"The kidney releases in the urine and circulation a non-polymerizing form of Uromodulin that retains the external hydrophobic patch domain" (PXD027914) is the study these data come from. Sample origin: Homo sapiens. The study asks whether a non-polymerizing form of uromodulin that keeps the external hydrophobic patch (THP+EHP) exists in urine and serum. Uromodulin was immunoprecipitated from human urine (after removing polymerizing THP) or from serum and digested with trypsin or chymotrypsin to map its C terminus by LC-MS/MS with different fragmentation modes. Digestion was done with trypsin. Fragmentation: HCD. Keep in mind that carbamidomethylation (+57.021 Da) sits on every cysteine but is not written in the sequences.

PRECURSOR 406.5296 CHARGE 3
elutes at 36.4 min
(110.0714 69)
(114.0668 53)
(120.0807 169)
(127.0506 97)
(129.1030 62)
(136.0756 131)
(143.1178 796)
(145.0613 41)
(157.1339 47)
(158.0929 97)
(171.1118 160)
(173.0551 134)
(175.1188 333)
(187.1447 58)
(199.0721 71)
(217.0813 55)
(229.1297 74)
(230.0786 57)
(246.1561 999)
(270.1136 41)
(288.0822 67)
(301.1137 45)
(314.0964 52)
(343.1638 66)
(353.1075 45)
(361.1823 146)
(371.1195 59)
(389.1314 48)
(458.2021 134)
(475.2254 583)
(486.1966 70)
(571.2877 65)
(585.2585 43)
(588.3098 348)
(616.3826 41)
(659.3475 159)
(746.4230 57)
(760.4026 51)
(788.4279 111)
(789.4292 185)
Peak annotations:
175.1188	y1
246.1561	y2
361.1823	y3
475.2254	y4
588.3098	y5
659.3475	y6
171.1118	b2
343.1638	b4
158.0929	y1-NH3
229.1297	y2-NH3
458.2021	y4-NH3
571.2877	y5-NH3
143.1178	a2
145.0613	internal-GD-CO
173.0551	internal-GD
199.0721	internal-DT-H2O
217.0813	internal-DT
230.0786	internal-ND
288.0822	internal-GDD
301.1137	internal-NDA
389.1314	internal-GDDT
Putative peptide: GLGDDTALNDAR (99%)
Mods: none
Elemental formula: C48H80N16O21
Intensity explained: 76%
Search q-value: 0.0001
Precursor neutral mass: 1216.567 Da
Residues whose order the peaks leave open: G1-L2, G3-D4, D5-T6